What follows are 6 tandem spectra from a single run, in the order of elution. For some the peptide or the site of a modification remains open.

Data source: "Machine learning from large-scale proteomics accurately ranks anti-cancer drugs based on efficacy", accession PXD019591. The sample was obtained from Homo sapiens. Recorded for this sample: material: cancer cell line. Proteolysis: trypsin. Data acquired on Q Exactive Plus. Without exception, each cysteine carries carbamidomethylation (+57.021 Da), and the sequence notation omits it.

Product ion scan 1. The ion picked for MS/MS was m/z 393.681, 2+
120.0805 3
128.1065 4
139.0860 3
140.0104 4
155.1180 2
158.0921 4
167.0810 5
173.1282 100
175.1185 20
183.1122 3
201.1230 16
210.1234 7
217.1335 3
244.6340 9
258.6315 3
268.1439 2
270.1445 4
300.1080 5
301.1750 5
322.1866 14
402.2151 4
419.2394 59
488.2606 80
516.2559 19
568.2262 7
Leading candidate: unidentified

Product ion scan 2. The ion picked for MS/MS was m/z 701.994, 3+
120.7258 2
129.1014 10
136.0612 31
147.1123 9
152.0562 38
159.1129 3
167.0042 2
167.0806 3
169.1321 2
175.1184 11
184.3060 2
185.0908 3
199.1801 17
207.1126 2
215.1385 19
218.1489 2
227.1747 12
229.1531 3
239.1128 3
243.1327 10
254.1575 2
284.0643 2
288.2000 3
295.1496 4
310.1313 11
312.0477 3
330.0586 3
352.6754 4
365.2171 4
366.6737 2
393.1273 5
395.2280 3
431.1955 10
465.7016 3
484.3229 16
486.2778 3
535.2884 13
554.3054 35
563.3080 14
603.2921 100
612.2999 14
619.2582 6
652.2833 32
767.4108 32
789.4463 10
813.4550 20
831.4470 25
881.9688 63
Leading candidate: THDHQLESSLS[Phospho]PVEVFAK
How sure: 0.85
Calculated mass: 2102.9674 Da | Protein's organism: Homo sapiens | Stretches of unproven order: T1-H2, D3-Q5, S8-S11, P12-V15
Annotation:
- 310.1313: b5²⁺
- 431.1955: b7²⁺
- 789.4463: y7
- 129.1014: y1-H2O
- 147.1123: y1
- 619.2582: b5
- 365.2171: y3
- 486.2778: y9-H3PO4²⁺
- 465.7016: b8-H2O²⁺
- 239.1128: b2
- 395.2280: y7²⁺
- 366.6737: b6²⁺
- 218.1489: y2

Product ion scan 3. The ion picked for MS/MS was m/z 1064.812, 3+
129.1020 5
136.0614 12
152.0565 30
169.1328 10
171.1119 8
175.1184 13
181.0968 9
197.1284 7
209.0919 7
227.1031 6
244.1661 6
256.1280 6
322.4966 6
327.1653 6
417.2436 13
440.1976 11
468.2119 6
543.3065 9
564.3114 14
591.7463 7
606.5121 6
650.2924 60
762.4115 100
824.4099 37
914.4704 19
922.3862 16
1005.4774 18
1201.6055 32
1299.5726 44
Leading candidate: VSGTLDT[Phospho]PEKTVDSQGPTPVCT[Phospho]PTFLER
How sure: 0.30
Also possible: VSGTLDTPEKTVDS[Phospho]QGPTPVCT[Phospho]PTFLER, 0.10; VS[Phospho]GTLDTPEKTVDSQGPTPVCT[Phospho]PTFLER, 0.05; VSGTLDTPEKT[Phospho]VDSQGPTPVCT[Phospho]PTFLER, 0.05
Annotation (first sequence):
- 762.4115: y6
- 650.2924: y10²⁺
- 1299.5726: y10
- 1201.6055: y10-H3PO4
- 1005.4774: y8-H3PO4
- 564.3114: y4
- 417.2436: y3
- 175.1184: y1
- 169.1328: int(PV-CO)
- 209.0919: int(PE-H2O)
- 197.1284: int(PV)
- 327.1653: b4-H2O
- 256.1280: int(GPT)
- 227.1031: int(PE)

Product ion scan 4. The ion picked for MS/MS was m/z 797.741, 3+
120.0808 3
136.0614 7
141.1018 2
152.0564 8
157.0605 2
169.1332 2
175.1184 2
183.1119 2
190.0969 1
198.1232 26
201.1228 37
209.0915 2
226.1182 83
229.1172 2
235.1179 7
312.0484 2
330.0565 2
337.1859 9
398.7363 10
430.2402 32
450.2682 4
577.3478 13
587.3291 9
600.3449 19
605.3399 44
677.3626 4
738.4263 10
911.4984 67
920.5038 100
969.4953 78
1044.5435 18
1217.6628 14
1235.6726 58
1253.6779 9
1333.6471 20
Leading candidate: DIPQPGLSLHPSSS[Phospho]VPVGLPTGR
How sure: 0.40
Also possible: DIPQPGLSLHPSS[Phospho]SVPVGLPTGR, 0.35; DIPQPGLSLHPS[Phospho]SSVPVGLPTGR, 0.15
Protein's organism: Homo sapiens
Annotation (first sequence):
- 920.5038: y19-H3PO4²⁺
- 226.1182: int(PQ)
- 969.4953: y19²⁺
- 1235.6726: y13-H3PO4
- 605.3399: int(PGLSLH)
- 201.1228: a2
- 430.2402: y4
- 198.1232: int(PQ-CO)
- 1333.6471: y13
- 600.3449: y6
- 398.7363: y8²⁺
- 235.1179: int(HP)
- 229.1172: b2
- 175.1184: y1

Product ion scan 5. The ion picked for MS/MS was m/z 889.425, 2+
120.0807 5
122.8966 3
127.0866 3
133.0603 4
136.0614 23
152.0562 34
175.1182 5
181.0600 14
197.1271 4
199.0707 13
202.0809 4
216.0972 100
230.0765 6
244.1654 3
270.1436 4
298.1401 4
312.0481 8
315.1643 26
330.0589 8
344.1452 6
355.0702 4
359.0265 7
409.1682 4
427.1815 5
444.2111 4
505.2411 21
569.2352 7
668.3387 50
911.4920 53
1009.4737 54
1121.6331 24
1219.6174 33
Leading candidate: SQVEDPLPPVFSGT[Phospho]PK
How sure: 0.65
Also possible: SQVEDPLPPVFS[Phospho]GTPK, 0.25
Protein's organism: Homo sapiens
Annotation (first sequence):
- 216.0972: b2
- 1009.4737: y9
- 911.4920: y9-H3PO4
- 1219.6174: y11
- 315.1643: b3
- 1121.6331: y11-H3PO4
- 505.2411: y9²⁺
- 199.0707: b2-NH3
- 569.2352: y5
- 344.1452: int(VED)
- 120.0807: F immonium
- 427.1815: b4-NH3
- 444.2111: b4
- 197.1271: int(PV)
- 298.1401: b3-NH3
- 244.1654: y2

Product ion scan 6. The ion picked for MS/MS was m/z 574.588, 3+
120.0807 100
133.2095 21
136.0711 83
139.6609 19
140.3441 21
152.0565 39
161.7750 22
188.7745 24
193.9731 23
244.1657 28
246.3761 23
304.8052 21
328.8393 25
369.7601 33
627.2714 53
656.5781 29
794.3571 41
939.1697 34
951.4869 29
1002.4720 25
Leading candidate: GMYDGPVFDLTTT[Phospho]PK
How sure: 0.45
Also possible: GMYDGPVFDLT[Phospho]TTPK, 0.10; GMYDGPVFDLTT[Phospho]TPK, 0.05
Annotation (first sequence):
- 120.0807: F immonium
- 627.2714: y5
- 244.1657: y2
- 1002.4720: y8